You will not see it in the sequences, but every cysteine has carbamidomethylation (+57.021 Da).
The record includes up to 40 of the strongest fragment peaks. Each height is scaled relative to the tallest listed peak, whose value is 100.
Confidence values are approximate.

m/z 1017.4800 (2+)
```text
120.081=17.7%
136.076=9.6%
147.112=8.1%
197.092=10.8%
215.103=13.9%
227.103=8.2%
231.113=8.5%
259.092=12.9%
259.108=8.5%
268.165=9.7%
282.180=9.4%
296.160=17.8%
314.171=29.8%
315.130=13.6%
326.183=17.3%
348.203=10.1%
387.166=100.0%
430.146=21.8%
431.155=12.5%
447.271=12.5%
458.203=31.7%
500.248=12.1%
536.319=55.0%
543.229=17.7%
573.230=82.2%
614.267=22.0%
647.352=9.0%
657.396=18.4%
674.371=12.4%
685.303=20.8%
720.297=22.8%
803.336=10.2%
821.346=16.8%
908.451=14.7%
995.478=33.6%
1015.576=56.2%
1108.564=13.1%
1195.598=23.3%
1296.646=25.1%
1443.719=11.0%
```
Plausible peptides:
1. Q[+0.9840]FQADFTSLSDQEPLHVA (low)
2. QFQADFTSLSDQEPLHVA isolated at M+1 (very low)
Deamidation and a 13C precursor both add about 1 Da.
Explained peaks (top candidate):
m/z 387.17: b3-H2O
m/z 573.23: b5-H2O
m/z 536.32: y5
m/z 995.48: y9
m/z 458.20: b4-H2O
m/z 1296.65: y12
m/z 1195.60: y11
m/z 720.30: b6-H2O
m/z 120.08: imm(F)
m/z 326.18: y3
m/z 821.35: b7-H2O
m/z 908.45: y8
m/z 315.13: internal QAD
m/z 1108.56: y10
m/z 447.27: internal PLHV
m/z 1443.72: y13
m/z 348.20: internal PLH
m/z 647.35: y6-H2O
m/z 259.11: b2-H2O
m/z 227.10: internal EP

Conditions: The sample originates from Homo sapiens. How were the ions fragmented? By HCD.